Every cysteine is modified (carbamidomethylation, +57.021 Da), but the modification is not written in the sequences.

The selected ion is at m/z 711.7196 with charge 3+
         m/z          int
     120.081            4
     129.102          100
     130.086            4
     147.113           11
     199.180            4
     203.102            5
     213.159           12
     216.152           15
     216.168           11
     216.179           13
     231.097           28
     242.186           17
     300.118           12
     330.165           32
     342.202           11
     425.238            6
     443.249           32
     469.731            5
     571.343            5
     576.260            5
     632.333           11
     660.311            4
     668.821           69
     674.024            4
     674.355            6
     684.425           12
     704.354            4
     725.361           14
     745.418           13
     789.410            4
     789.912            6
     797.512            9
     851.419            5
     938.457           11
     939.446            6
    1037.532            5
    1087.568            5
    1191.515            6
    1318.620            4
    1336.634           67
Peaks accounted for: imm. F at 120.081 | y1-H2O at 129.102 | y1-NH3 at 130.086 | y1 at 147.113 | internal TE-CO at 203.102 | internal VL at 213.159 | internal TE at 231.097 | b2 at 242.186 | internal PSD at 300.118 | internal TEV at 330.165 | internal EVL at 342.202 | internal TEVL at 443.249 | y8²⁺ at 469.731 | b5 at 571.343 | y5 at 576.260 | y12-NH3²⁺ at 660.311 | y12²⁺ at 668.821 | y18³⁺ at 674.024 | y18³⁺ isotope at 674.355 | b6 at 684.425 | y6 at 704.354 | y13²⁺ at 725.361 | b7 at 797.512 | y7 at 851.419 | y8 at 938.457 | y9 at 1037.532 | y12-H2O at 1318.620 | y12 at 1336.634
Candidates, best first:
* IKTEVLIPSDVSFKEEGNK	0.99
Chemical formula: C95H157N23O32
Theoretical neutral mass: 2132.1365 Da
Precursor mass error: +0.2 ppm
Bond coverage: 11 of 18
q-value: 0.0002
Protein: DNA-directed RNA polymerase subunit alpha (rpoA, B9L6T7)
Location: 4-22
Neutral mass: 2132.137 Da
Order not fixed by the main ion series: T3-V5, P8-D10, E15-N18

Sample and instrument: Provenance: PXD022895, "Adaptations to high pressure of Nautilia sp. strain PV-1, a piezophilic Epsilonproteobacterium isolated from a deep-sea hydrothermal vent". Sampled organism(s): Nautilia sp. PV-1. The sample: strain: PV-1; material: cells; genome: NZ_CP026530. Digestion: trypsin. Data acquired on Q Exactive HF.